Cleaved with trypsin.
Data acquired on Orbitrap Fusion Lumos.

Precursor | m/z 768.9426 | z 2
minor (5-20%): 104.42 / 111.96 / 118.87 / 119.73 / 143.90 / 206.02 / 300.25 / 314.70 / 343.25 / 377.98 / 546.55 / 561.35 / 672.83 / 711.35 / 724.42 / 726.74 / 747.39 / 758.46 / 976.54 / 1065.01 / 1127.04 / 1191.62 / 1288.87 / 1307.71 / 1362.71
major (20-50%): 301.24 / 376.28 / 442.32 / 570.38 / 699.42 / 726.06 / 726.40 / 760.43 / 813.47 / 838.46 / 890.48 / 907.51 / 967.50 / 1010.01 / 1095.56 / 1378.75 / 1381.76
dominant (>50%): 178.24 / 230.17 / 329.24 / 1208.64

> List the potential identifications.
1. (tmt)-VLQENYGQK(tmt) (0.99)

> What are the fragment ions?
[(230.17, "cleaved tag"), (301.24, "a1"), (329.24, "b1"), (376.28, "y1"), (442.32, "b2"), (561.35, "y3"), (570.38, "b3"), (699.42, "b4"), (724.42, "y4"), (760.43, "precursor-NH3++"), (813.47, "b5"), (838.46, "y5"), (967.50, "y6"), (976.54, "b6"), (1095.56, "y7"), (1191.62, "y8-NH3"), (1208.64, "y8")]

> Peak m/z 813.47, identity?
The peak at m/z 813.47 comes from b5, that is, the first 5 residues (VLQEN), charge 1+.

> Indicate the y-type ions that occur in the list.
y1, y3, y4, y5, y6, y7 and y8.

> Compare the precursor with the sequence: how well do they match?
Error in ppm: -0.4 (calculated m/z 768.9429).

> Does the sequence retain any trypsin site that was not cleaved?
None were missed.